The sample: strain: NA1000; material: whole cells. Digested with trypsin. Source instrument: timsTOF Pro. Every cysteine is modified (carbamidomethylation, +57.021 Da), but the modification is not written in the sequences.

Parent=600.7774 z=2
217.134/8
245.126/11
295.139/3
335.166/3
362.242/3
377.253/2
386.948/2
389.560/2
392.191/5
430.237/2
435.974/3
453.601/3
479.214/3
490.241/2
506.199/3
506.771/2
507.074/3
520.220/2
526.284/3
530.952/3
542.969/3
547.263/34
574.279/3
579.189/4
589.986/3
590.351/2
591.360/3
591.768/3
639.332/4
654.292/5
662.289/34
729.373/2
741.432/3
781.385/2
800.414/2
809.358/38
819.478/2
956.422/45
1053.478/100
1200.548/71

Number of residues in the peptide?
9 amino acid residues.

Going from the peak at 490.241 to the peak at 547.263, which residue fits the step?
The distance between the peaks is 57.022, which fits the residue mass of glycine (G), 57.021.

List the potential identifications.
FPFFDGWER (near certain)

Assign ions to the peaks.
a2 217.134, b2 245.126, y3 490.241, int. FDGW 506.199, y4 547.263, parent-H2O^2 591.768, b5 654.292, y5 662.289, y6 809.358, y7 956.422, y8 1053.478, parent 1200.548

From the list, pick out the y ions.
y3, y4, y5, y6, y7 and y8.